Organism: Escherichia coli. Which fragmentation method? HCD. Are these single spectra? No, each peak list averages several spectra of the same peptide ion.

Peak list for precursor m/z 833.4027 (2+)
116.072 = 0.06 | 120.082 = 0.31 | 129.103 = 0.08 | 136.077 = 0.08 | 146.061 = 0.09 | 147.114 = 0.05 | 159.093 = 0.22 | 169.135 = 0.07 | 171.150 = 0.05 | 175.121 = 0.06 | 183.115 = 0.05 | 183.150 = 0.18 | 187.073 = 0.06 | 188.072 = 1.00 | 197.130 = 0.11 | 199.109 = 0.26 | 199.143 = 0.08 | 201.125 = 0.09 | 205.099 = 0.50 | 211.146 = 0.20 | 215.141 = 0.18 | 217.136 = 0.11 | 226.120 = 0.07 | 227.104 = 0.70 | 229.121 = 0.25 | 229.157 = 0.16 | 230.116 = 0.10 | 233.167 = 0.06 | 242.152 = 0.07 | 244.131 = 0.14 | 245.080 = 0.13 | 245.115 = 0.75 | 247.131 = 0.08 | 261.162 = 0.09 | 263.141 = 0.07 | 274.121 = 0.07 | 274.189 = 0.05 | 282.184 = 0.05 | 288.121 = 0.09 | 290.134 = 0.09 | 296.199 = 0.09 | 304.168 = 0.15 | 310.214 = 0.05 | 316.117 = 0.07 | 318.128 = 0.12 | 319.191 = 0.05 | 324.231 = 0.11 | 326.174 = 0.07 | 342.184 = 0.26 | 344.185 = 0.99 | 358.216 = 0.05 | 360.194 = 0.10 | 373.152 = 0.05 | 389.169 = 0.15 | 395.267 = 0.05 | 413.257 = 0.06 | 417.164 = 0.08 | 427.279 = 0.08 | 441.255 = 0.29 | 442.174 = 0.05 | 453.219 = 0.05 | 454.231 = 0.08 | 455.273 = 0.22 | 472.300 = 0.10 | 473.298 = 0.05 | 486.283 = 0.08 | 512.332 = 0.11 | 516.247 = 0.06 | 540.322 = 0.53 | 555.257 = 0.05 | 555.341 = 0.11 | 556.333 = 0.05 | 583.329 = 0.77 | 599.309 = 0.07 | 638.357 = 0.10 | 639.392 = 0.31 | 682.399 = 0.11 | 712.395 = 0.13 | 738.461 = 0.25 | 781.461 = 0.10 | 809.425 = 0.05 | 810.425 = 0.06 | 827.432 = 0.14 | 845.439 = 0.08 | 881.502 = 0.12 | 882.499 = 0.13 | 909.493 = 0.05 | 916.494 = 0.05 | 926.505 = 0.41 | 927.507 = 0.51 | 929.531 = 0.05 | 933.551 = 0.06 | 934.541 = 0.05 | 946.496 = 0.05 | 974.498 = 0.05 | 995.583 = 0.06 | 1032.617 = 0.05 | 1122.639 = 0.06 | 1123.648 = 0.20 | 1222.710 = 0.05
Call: WMAPILSFTADEVW [0.90]
Chemical formula: C80H112N16O21S | Bond coverage: 7 of 13 | Organism: Escherichia coli | Stretches of unproven order: W1-M2, P4-I5, S7-F8, T9-E12
Peaks accounted for: {"120.082": "immonium F", "159.093": "immonium W", "205.099": "y1", "290.134": "a2", "304.168": "y2", "318.128": "b2", "389.169": "b3", "599.309": "b5", "712.395": "b6", "946.496": "b8"}